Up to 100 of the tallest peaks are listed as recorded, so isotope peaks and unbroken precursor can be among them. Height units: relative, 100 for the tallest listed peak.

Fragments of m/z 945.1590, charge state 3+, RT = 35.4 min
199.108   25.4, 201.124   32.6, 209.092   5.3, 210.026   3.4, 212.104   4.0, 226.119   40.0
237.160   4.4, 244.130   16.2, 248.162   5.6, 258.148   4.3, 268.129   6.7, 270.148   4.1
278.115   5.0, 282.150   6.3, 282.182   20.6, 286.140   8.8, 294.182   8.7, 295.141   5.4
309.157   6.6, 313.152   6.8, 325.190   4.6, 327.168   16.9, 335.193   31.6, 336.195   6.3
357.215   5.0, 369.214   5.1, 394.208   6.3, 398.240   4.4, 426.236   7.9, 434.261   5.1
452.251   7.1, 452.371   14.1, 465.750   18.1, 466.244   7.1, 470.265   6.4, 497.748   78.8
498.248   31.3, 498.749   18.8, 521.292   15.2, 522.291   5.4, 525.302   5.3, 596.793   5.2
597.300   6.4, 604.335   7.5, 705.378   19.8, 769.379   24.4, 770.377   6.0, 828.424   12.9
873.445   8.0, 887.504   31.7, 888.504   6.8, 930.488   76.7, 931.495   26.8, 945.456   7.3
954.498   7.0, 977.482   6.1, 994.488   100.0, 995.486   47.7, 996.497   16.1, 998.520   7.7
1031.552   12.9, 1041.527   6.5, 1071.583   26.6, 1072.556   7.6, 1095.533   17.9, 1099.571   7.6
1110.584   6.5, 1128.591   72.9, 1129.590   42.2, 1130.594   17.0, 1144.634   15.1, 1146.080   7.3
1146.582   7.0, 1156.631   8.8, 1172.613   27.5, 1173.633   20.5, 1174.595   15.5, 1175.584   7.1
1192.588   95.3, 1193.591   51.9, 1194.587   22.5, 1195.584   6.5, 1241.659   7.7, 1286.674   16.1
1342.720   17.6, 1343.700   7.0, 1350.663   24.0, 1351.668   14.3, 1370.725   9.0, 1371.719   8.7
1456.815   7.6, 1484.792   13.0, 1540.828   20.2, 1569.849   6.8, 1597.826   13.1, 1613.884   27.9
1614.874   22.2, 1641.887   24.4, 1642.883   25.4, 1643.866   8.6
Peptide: LSVGSVTSRPSTPTLGTPTPQTM(+15.99)SVSTK
Estimated confidence: very high, 99%
PTMs: oxidation on M23
Chemical formula: C119H205N33O44S
Error: +0.5 ppm
Share of listed intensity explained: 79%
Bond coverage: 17 of 27
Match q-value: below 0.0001
Measured neutral mass: 2832.455 Da
Residues whose order the peaks leave open: L1-S2, V3-G4, S5-V6, T7-R9, P10-S11, P13-T14, P20-Q21, T22-M23, T27-K28
Annotation:
int. TP	199.108
b(2)	201.124
int. PQ	226.119
int. SVG	244.130
y(2)	248.162
int. PST-18	268.129
b(3)-18	282.182
int. PST	286.140
int. TPQ-18	309.157
int. TPQ	327.168
y(3)	335.193
y(3) M+1	336.195
b(4)	357.215
int. PTLG	369.214
b(5)-18	426.236
y(4)	434.261
y(9)-64^2+	465.750
y(9)^2+	497.748
y(9)^2+ M+1	498.248
y(9)^2+ M+2	498.749
y(5)	521.292
y(5) M+1	522.291
b(6)-18	525.302
y(11)^2+	596.793
y(11)^2+ M+1	597.300
y(7)-64	705.378
y(7)	769.379
y(7) M+1	770.377
y(17)-17^2+	873.445
b(9)	887.504
b(9) M+1	888.504
y(9)-64	930.488
y(9)-64 M+1	931.495
y(9)	994.488
y(9) M+1	995.486
y(9) M+2	996.497
b(11)	1071.583
y(10)	1095.533
y(11)-64	1128.591
y(11)-64 M+1	1129.590
y(11)-64 M+2	1130.594
a(12)	1144.634
y(22)^2+	1146.080
y(22)^2+ M+1	1146.582
b(12)	1172.613
y(11)-18	1174.595
y(11)	1192.588
y(11) M+1	1193.591
y(11) M+2	1194.587
y(11) M+3	1195.584
y(13)	1350.663
y(13) M+1	1351.668
b(14)	1370.725
b(14) M+1	1371.719
b(16)	1540.828
a(17)	1613.884
b(17)	1641.887
b(17) M+1	1642.883

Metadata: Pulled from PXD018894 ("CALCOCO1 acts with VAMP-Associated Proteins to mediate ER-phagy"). The sample was taken from Homo sapiens. The digest was prepared with trypsin. MS instrument: Q Exactive | fragmentation: HCD.